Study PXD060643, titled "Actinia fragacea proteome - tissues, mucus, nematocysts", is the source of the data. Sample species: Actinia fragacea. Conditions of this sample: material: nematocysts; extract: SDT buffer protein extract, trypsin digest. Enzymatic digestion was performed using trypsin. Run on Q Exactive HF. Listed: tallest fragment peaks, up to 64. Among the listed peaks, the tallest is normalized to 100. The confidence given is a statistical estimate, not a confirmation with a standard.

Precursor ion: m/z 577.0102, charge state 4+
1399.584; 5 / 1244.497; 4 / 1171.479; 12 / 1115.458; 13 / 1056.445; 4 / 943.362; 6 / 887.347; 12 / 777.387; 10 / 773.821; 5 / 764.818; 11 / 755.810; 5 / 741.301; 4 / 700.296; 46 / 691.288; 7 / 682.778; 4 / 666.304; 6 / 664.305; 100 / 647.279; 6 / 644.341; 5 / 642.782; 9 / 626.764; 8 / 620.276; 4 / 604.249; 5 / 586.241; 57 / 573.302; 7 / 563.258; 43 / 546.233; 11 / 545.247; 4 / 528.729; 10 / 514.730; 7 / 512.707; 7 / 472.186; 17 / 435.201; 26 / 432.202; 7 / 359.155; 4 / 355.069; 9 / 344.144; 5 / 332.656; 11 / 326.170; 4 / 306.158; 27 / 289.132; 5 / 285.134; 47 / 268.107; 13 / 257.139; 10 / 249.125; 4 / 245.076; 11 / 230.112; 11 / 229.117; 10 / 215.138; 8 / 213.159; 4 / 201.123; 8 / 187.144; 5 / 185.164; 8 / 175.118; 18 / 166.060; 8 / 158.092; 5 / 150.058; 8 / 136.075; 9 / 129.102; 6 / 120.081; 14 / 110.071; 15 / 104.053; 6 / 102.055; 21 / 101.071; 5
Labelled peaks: y1 +R = 175.118 | y2 +M = 306.158 | y3 +E = 435.201 | y4 +Q = 563.258 | y5 +T = 664.305 | y5^2+ = 332.656 | y6 +I = 777.387 | b2 +FH = 285.134 | b3 +F = 432.202 | b5 +GD = 604.249 | b6 +H = 741.301 | b8 +SD = 943.362 | b8^2+ = 472.186 | b9 +I = 1056.445 | b9^2+ = 528.729 | b10 +D = 1171.479 | b10^2+ = 586.241 | b11^2+ +L = 642.782 | b12 +D = 1399.584 | b12^2+ = 700.296 | b13^2+ +E = 764.818 | y1-NH3 = 158.092 | y2-NH3 = 289.132 | y4-H2O = 545.247 | y4-NH3 = 546.233 | y5-NH3 = 647.279 | b12-H2O^2+ = 691.288 | b13-H2O^2+ = 755.810 | a2 = 257.139 | int. IT-CO = 187.144 | int. DI-CO = 201.123 | int. IT = 215.138 | int. DI = 229.117 | int. TQ = 230.112 | int. DE = 245.076 | int. DID = 344.144 | int. TQE = 359.155 | immonium Q = 101.071 | immonium E = 102.055 | immonium M = 104.053 | immonium H = 110.071 | immonium F = 120.081
Candidate: FHFGDHSDIDLDEITQEMR (very strong)
Modifications: none | Molecular formula: C99H145N27O35S | Stretches of unproven order: F1-H2, G4-D5, S7-D8